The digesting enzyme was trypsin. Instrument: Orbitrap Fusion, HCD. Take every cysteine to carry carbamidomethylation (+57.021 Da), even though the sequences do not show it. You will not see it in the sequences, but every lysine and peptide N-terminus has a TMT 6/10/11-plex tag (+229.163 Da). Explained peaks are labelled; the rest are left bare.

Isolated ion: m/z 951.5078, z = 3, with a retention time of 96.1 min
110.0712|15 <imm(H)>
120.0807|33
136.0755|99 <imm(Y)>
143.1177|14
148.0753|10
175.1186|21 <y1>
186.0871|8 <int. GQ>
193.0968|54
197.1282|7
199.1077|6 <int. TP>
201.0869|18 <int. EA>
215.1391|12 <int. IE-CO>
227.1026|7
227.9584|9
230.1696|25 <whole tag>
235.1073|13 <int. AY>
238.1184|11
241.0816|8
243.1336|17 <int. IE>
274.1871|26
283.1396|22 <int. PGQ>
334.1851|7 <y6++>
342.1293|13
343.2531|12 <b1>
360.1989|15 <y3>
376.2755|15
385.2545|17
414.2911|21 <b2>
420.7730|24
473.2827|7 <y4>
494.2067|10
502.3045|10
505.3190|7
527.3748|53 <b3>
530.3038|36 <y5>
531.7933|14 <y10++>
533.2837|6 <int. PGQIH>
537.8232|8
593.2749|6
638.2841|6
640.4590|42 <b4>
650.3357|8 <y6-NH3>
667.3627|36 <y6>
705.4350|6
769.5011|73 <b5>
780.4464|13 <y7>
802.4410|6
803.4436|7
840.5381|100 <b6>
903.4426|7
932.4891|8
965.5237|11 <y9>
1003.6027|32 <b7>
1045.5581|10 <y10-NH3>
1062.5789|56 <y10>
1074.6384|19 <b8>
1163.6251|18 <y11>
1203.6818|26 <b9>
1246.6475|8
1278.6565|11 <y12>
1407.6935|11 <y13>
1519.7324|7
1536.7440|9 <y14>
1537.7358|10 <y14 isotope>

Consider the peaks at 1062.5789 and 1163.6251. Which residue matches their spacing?
The residue matching the gap of 101.0462 is threonine (T), residue mass 101.0477.

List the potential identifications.
LALIEAYAELEEDTPGQIHGIANR (confidence 99%)

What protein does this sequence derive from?
DnaJ homolog l(2)tid, mitochondrial (l(2)tid, Q27237), residues 414 to 437; number of other genes with the same peptide: 3.